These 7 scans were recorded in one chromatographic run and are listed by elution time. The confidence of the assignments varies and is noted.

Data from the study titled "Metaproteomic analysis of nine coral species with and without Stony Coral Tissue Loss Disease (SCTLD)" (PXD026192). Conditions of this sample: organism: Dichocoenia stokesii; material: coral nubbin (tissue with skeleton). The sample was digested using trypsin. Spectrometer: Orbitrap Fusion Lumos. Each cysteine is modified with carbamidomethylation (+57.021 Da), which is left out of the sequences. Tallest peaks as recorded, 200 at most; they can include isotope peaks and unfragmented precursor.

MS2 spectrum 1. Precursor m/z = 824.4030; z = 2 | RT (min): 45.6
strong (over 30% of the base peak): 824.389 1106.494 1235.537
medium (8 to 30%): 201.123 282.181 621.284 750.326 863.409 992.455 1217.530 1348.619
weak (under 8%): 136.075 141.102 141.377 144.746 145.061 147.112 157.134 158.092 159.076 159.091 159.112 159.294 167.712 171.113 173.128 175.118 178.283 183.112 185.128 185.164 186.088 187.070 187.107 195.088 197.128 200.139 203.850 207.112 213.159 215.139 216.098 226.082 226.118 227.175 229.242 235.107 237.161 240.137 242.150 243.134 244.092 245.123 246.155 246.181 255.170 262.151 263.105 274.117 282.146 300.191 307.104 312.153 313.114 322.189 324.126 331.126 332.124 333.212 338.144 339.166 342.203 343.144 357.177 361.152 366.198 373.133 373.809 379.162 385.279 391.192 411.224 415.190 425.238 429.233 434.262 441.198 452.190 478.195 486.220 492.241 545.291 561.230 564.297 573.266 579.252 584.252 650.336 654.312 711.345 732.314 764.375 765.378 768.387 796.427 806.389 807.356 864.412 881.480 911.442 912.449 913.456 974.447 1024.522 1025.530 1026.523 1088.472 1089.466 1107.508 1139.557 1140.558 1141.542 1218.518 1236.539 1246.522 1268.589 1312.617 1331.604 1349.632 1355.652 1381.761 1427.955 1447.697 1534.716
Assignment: IANLENELEETESR at M+1 (confidence 0.99)
Annotated peaks: 175.118: y(1), 262.151: y(2), 391.192: y(3), 492.241: y(4), 621.284: y(5), 750.326: y(6), 863.409: y(7), 992.455: y(8), 1106.494: y(9), 1235.537: y(10), 1348.619: y(11), 185.128: b(2), 158.092: y(1)-NH3, 245.123: y(2)-NH3, 732.314: y(6)-H2O, 974.447: y(8)-H2O, 1089.466: y(9)-NH3, 1217.530: y(10)-H2O, 1218.518: y(10)-NH3, 1331.604: y(11)-NH3, 282.146: b(3)-NH3, 157.134: a(2), 186.088: int. AN, 215.139: int. LE-CO, 216.098: int. EN-CO, 226.082: int. EN-H2O, 243.134: int. LE, 244.092: int. EN, 339.166: int. NLE-H2O, 357.177: int. NLE, 373.133: int. ENE, 486.220: int. LENE, 864.412: y(7) M+1, 1236.539: y(10) M+1, 1349.632: y(11) M+1

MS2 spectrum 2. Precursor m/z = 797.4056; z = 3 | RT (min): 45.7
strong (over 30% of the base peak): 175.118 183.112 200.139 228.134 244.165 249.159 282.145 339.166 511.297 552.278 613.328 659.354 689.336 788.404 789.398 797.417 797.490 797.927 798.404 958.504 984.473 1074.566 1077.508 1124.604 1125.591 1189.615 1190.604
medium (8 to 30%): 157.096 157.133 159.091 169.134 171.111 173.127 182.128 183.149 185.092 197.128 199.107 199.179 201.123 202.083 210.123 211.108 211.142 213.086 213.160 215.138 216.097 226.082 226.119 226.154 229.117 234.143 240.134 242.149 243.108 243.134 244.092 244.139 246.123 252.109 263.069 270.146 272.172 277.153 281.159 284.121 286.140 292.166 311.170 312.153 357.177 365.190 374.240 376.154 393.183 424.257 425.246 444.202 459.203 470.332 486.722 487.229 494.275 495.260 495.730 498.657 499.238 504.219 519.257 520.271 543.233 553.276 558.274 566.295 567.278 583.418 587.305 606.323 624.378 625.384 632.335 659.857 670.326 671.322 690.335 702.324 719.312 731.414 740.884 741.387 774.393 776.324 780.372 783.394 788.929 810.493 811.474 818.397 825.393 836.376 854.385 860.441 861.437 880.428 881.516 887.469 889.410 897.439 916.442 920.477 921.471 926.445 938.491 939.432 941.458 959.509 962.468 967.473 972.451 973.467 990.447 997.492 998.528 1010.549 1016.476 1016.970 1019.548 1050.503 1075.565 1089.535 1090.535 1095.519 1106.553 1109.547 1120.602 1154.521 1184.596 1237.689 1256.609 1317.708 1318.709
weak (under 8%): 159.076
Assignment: KAEDM[Oxidation]ANLTYLNEASVLHNLK (confidence 0.99)
Annotated peaks: 374.240: y(3), 511.297: y(4), 624.378: y(5), 810.493: y(7), 881.516: y(8), 1010.549: y(9), 1124.604: y(10), 1237.689: y(11), 200.139: b(2), 444.202: b(4), 776.324: b(7), 889.410: b(8), 990.447: b(9), 495.730: b(9)²⁺, 494.275: y(4)-NH3, 182.128: b(2)-H2O, 183.112: b(2)-NH3, 311.170: b(3)-H2O, 312.153: b(3)-NH3, 972.451: b(9)-H2O, 486.722: b(9)-H2O²⁺, 339.166: int. LNE-H2O, 357.177: int. LNE, 365.190: int. LHN, 625.384: y(5) M+1

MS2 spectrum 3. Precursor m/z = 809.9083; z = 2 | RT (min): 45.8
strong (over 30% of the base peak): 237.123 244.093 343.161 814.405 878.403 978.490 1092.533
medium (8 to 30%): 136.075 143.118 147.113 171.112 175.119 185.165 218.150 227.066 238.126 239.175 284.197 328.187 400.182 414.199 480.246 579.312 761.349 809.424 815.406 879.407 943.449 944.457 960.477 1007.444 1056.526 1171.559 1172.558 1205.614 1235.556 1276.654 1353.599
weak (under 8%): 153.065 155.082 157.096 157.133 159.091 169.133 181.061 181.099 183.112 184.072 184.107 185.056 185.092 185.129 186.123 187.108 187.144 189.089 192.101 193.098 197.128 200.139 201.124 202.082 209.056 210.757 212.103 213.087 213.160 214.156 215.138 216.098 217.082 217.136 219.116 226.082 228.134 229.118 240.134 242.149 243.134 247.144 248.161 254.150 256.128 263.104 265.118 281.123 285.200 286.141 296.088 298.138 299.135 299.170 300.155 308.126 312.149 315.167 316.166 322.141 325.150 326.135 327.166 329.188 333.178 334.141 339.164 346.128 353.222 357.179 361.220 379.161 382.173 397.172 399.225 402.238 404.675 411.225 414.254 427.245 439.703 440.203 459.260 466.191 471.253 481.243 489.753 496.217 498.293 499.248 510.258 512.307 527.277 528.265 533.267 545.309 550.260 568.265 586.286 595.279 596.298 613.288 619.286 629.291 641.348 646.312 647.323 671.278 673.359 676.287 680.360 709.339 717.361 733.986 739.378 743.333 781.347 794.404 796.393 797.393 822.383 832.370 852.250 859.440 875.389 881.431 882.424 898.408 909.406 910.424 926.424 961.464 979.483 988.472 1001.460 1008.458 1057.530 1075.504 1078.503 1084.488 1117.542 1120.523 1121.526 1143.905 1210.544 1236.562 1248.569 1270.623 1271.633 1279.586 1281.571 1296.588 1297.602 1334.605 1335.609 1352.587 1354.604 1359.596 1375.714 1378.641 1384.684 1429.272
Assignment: N[Deamidated]QVALNPSNTVFDAK (confidence 0.65); alternatively NQ[Deamidated]VALNPSNTVFDAK (confidence 0.30)
The doubt is over which residue is modified.
Annotated peaks for the first candidate: 147.113: y(1), 218.150: y(2), 333.178: y(3), 480.246: y(4), 579.312: y(5), 680.360: y(6), 794.404: y(7), 881.431: y(8), 978.490: y(9), 489.753: y(9)²⁺, 1092.533: y(10), 1205.614: y(11), 1276.654: y(12), 1375.714: y(13), 244.093: b(2), 343.161: b(3), 414.199: b(4), 527.277: b(5), 200.139: y(2)-H2O, 201.124: y(2)-NH3, 960.477: y(9)-H2O, 961.464: y(9)-NH3, 1075.504: y(10)-NH3, 226.082: b(2)-H2O, 227.066: b(2)-NH3, 325.150: b(3)-H2O, 326.135: b(3)-NH3, 397.172: b(4)-NH3, 510.258: b(5)-NH3, 216.098: a(2), 315.167: a(3), 143.118: int. VA-CO, 157.096: int. PS-CO, 157.133: int. AL-CO, 171.112: int. VA, 184.072: int. SN-H2O, 184.107: int. NP-CO, 185.092: int. PS, 185.129: int. AL, 202.082: int. SN, 212.103: int. NP, 228.134: int. QV, 247.144: int. VF, 263.104: int. FD, 281.123: int. NPS-H2O, 284.197: int. VAL, 299.135: int. NPS, 299.170: int. QVA, 334.141: int. FDA, 400.182: int. PSNT, 499.248: int. PSNTV, 285.200: int. VAL M+1

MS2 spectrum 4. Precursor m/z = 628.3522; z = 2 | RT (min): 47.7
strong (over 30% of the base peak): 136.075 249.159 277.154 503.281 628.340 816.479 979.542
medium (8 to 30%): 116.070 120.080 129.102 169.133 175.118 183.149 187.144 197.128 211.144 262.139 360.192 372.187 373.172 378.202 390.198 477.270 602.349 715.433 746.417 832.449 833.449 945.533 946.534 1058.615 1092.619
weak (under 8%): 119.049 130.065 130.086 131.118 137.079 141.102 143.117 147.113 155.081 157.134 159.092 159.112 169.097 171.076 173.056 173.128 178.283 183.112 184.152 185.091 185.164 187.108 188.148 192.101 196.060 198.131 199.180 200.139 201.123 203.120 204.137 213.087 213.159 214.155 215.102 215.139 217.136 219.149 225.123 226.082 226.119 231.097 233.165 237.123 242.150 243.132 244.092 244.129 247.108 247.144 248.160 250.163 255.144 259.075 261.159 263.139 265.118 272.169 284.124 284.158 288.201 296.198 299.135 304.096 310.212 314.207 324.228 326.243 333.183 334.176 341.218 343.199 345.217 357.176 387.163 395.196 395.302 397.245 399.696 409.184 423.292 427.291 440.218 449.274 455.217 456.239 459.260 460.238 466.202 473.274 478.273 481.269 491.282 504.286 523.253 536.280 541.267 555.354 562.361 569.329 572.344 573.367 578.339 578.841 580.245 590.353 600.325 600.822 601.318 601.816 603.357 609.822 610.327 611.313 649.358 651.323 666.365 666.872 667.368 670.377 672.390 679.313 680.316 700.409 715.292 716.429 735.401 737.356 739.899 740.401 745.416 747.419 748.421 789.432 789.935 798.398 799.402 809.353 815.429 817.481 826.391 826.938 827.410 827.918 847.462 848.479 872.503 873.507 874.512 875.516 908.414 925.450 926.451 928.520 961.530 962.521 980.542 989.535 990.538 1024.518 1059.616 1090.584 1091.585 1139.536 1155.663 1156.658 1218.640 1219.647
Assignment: none found

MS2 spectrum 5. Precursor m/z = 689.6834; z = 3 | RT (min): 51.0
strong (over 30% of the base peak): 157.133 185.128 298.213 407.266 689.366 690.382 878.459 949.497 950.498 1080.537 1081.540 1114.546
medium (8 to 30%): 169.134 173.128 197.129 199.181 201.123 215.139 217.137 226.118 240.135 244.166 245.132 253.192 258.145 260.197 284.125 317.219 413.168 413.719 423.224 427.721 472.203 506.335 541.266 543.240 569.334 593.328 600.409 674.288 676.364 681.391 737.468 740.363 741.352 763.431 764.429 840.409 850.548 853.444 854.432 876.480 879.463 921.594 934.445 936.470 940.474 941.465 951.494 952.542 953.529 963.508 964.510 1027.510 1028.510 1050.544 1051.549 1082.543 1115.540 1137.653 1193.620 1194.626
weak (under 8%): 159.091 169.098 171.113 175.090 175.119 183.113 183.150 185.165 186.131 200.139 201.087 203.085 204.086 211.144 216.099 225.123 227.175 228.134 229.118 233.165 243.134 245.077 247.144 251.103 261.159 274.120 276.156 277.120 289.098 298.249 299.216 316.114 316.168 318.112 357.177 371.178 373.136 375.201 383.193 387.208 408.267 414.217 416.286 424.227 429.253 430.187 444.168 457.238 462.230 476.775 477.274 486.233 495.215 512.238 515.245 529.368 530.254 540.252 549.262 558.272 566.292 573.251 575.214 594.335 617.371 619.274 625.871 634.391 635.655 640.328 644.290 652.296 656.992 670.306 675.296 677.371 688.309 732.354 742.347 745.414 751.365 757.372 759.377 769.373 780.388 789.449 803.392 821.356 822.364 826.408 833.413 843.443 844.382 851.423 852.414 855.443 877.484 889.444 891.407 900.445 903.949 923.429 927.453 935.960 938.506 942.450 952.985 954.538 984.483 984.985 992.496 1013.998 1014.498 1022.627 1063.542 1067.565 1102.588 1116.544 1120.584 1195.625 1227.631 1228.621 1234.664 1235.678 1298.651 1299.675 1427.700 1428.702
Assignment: unidentified

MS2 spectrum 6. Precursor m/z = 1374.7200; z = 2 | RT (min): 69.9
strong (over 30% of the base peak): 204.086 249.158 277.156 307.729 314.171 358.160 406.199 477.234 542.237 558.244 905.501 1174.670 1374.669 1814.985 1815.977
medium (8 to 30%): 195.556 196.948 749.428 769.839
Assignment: YIEAIEDVPCGNIVGLVGVDQFLVK at M+1 (confidence 0.90)
Annotated peaks: 749.428: y(6), 905.501: y(8), 1174.670: y(11), 1814.985: y(17), 277.156: b(2), 406.199: b(3), 477.234: b(4), 249.158: a(2), 314.171: int. IEA, 358.160: int. IED, 542.237: int. PCGNI, 1815.977: y(17) M+1

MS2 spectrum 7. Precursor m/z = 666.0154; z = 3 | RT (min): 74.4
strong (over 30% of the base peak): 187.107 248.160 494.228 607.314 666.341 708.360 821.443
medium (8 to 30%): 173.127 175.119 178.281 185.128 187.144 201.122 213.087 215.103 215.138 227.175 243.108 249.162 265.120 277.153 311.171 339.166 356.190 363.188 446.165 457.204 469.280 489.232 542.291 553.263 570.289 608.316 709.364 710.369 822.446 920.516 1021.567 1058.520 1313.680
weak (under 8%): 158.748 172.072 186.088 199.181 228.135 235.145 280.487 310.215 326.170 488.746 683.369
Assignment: N[Deamidated]VGNAILYETVLTIMDTK (confidence 0.90)
Annotated peaks: 248.160: y(2), 363.188: y(3), 494.228: y(4), 607.314: y(5), 708.360: y(6), 821.443: y(7), 920.516: y(8), 1021.567: y(9), 215.103: b(2), 457.204: b(5), 570.289: b(6), 683.369: b(7), 553.263: b(6)-NH3, 1058.520: b(10)-H2O, 187.107: a(2), 542.291: a(6), 172.072: int. GN, 173.127: int. TV-CO, 185.128: int. AI, 186.088: int. NA, 187.144: int. LT-CO, 199.181: int. IL-CO, 201.122: int. TV, 215.138: int. LT, 227.175: int. IL, 243.108: int. GNA, 249.162: int. LY-CO, 277.153: int. LY, 356.190: int. GNAI, 608.316: y(5) M+1, 709.364: y(6) M+1, 710.369: y(6) M+2, 822.446: y(7) M+1